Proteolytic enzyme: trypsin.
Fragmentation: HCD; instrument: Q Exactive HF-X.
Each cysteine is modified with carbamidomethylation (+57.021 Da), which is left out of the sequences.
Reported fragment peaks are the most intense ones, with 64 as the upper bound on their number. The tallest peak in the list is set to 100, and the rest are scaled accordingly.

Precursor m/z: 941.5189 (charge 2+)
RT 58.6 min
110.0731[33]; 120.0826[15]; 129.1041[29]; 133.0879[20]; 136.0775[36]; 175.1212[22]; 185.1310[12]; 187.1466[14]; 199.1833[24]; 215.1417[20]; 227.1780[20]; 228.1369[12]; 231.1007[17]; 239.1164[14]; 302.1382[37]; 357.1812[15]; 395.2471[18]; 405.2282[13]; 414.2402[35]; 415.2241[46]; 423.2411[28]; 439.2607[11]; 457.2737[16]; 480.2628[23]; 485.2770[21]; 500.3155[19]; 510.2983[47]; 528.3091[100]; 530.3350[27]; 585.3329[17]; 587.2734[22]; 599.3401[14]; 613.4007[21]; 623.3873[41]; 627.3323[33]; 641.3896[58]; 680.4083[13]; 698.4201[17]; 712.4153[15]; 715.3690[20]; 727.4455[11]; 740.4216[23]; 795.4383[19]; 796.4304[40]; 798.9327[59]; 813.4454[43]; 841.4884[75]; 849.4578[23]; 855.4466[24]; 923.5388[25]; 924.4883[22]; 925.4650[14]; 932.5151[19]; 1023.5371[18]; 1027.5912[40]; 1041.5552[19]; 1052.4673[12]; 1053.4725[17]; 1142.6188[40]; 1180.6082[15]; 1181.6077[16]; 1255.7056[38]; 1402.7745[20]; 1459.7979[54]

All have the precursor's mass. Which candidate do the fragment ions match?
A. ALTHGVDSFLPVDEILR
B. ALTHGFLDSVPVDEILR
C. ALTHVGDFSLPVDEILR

The peptide is ALTHGFLDSVPVDEILR (B). Ion matches (b and y): 11 for A, 17 for B and 9 for C.

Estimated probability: 0.99
What each peak is: y1 175.1212, y4 530.3350, y7 841.4884, y9 1027.5912, y10 1142.6188, y11 1255.7056, y12 1402.7745, y13 1459.7979, y14^2 798.9327, y15^2 849.4578, b2 185.1310, b4 423.2411, b5 480.2628, b6 627.3323, b7 740.4216, b8 855.4466, b10 1041.5552, y8-NH3 923.5388, b4-H2O 405.2282, b10-H2O 1023.5371, a4 395.2471, a6 599.3401, prec-H2O^2 932.5151, DSV internal 302.1382, LDSV internal 415.2241, imm. H 110.0731, imm. F 120.0826